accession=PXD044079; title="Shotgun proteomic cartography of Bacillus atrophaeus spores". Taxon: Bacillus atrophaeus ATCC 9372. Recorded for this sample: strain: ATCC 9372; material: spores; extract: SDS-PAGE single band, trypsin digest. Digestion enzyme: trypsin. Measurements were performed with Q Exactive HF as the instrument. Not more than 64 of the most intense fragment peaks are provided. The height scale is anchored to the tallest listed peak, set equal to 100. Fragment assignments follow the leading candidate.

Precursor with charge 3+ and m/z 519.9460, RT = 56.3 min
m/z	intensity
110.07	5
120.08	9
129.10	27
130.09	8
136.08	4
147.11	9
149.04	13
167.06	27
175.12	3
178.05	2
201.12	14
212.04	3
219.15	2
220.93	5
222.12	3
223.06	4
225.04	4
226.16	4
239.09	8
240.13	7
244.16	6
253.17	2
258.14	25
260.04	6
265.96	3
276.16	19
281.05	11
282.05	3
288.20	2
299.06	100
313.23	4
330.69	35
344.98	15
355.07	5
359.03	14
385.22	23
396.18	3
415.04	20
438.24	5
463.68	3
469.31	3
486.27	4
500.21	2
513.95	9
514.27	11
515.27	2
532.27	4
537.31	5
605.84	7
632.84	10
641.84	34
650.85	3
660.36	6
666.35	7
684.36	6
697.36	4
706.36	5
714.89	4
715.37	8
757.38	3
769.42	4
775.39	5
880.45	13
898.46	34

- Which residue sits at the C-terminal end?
  That is lysine (K).

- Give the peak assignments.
  147.11 = y1; 276.16 = y2; 660.36 = y5; 330.69 = y5²⁺; 775.39 = y6; 714.89 = y12²⁺; 684.36 = b6; 898.46 = b8; 641.84 = b11²⁺; 706.36 = b12²⁺; 129.10 = y1-H2O; 130.09 = y1-NH3; 258.14 = y2-H2O; 757.38 = y6-H2O; 438.24 = b4-H2O; 537.31 = b5-H2O; 666.35 = b6-H2O; 880.45 = b8-H2O; 632.84 = b11-H2O²⁺; 697.36 = b12-H2O²⁺; 513.95 = prec-H2O³⁺; 514.27 = prec-NH3³⁺; 385.22 = int(RVE)

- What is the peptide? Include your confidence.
  EGLRVEVDIRDEK 99%

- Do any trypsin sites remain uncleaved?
  Missed cleavage count: 2; located after R4 and R10.

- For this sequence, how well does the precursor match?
  +0.2 ppm, based on a calculated m/z of 519.9459.